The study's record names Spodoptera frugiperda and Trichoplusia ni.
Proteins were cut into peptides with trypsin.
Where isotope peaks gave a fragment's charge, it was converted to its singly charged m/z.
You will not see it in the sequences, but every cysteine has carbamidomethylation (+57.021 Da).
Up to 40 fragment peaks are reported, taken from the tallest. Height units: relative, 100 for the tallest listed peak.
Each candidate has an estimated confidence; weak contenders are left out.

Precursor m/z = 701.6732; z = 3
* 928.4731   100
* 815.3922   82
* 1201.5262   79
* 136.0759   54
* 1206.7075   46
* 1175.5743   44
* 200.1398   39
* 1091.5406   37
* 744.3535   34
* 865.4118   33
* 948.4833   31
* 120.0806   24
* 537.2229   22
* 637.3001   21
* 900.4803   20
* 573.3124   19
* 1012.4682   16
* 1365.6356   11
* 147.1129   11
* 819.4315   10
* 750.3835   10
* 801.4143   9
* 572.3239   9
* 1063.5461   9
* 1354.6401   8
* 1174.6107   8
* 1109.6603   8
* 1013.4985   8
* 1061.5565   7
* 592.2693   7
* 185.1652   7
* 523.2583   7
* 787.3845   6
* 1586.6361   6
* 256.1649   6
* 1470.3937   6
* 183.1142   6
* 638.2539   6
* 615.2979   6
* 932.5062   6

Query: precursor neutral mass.
In daltons, 2101.998, from (m/z − 1.00728) × 3.

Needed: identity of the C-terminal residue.
K, that is, lysine.

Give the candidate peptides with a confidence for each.
1. ERSEIEALYFDINTM[+15.9949]QK	99%

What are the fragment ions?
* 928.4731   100 [b8]
* 815.3922   82 [b7]
* 1201.5262   79 [?]
* 136.0759   54 [imm Y]
* 1206.7075   46 [?]
* 1175.5743   44 [?]
* 200.1398   39 [?]
* 1091.5406   37 [b9]
* 744.3535   34 [b6]
* 865.4118   33 [y7]
* 948.4833   31 [y8-CH4SO]
* 120.0806   24 [imm F]
* 537.2229   22 [?]
* 637.3001   21 [y5]
* 900.4803   20 [a8]
* 573.3124   19 [?]
* 1012.4682   16 [?]
* 1365.6356   11 [?]
* 147.1129   11 [y1]
* 819.4315   10 [?]
* 750.3835   10 [y6]
* 801.4143   9 [y7-CH4SO]
* 572.3239   9 [?]
* 1063.5461   9 [a9]
* 1354.6401   8 [?]
* 1174.6107   8 [?]
* 1109.6603   8 [?]
* 1013.4985   8 [?]
* 1061.5565   7 [?]
* 592.2693   7 [?]
* 185.1652   7 [?]
* 523.2583   7 [y4]
* 787.3845   6 [?]
* 1586.6361   6 [?]
* 256.1649   6 [?]
* 1470.3937   6 [?]
* 183.1142   6 [?]
* 638.2539   6 [?]
* 615.2979   6 [?]
* 932.5062   6 [?]

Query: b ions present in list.
b6, b7, b8 and b9.

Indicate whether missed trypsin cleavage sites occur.
missed=1; after R2.

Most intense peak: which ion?
The ion observed at m/z 928.4731 is b8. It represents the first 8 residues (ERSEIEAL), charge 1+.